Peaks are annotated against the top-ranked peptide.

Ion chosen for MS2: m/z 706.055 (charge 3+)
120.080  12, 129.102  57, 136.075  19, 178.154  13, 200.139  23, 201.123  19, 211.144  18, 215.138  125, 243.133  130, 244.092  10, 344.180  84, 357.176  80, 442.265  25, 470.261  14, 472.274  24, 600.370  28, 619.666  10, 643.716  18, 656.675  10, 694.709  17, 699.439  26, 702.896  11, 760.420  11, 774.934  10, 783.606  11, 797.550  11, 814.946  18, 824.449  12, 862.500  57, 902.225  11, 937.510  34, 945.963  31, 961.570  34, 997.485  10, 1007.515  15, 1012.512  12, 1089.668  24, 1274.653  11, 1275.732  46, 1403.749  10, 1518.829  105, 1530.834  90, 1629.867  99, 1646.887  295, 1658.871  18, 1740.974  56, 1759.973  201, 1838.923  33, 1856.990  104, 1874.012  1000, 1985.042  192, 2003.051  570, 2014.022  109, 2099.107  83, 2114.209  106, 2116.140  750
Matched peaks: 344.180 y(3), 472.274 y(4), 600.370 y(5), 699.439 y(6), 862.500 y(7), 961.570 y(8), 1089.668 y(9), 1275.732 y(10), 702.896 y(11)++, 1518.829 y(12), 1646.887 y(13), 1759.973 y(14), 1874.012 y(15), 937.510 y(15)++, 2003.051 y(16), 243.133 b(2), 357.176 b(3), 470.261 b(4), 1629.867 y(13)-NH3, 814.946 y(13)-H2O++, 1856.990 y(15)-NH3, 1985.042 y(16)-H2O, 215.138 a(2), 442.265 a(4), 2116.140 precursor, 211.144 PL internal, 244.092 EN internal, 136.075 imm(Y)
Top hit: IENIQNEWKVYVKKPLD
Conf.: 99%
Mods: none; Formula: C98H154N24O28; Calculated mass: 2115.1364 Da; Intensity explained: 83%; Cleavages seen: 14 of 16; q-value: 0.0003

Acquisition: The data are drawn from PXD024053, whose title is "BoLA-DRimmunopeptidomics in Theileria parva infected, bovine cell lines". The analysed material came from Bos taurus. The peptides were not produced by a protease digestion step.